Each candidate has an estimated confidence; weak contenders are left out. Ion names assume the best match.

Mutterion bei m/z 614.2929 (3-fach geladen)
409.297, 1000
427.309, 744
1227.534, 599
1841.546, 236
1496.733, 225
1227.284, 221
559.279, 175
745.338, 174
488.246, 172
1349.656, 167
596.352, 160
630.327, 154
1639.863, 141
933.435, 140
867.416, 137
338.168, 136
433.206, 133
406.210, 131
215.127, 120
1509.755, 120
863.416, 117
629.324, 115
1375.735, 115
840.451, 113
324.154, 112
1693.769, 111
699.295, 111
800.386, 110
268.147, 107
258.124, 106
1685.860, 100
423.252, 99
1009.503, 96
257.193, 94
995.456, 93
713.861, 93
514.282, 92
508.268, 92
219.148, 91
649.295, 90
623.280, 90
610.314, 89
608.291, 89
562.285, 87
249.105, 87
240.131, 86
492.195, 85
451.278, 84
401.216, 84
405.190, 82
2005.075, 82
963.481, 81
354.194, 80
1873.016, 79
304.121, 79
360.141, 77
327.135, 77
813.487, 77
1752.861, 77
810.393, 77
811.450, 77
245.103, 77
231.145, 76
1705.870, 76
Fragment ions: b3-H2O 327.135 | y3 401.216 | y4 488.246 | b4 492.195 | y5 559.279 | prec-H2O 3+ 608.291 | y6 630.327 | y7 745.338 | y15 2+ 863.416 | b8 1009.503 | y12 1349.656 | y13 1496.733 | b15 1693.769
Candidate: DTQFVRFDSDAASPRE, very high
Monoisotopic mass: 1839.8388 Da | Share of listed intensity explained: 19% | Bond coverage: 10 of 15 | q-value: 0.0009 | Taxon: Homo sapiens | Order not shown by the fragments: T2-Q3, V5-D8, P14-R15

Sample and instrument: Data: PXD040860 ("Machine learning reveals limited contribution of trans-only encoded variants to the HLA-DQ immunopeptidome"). The material is from Homo sapiens. Sample details: run type: fraction series; strain: IHW09100; material: HLA-homozygous B lymphoblastoid cells; medium: RPMI with 15% fetal bovine serum and sodium pyruvate; extract: HLA-DQ-bound peptides (SPVL3 antibody affinity eluate); fraction: RP-HPLC fraction 19. Was there a digestion step? No, the peptides were measured without protease treatment. Data were collected on TripleTOF 5600.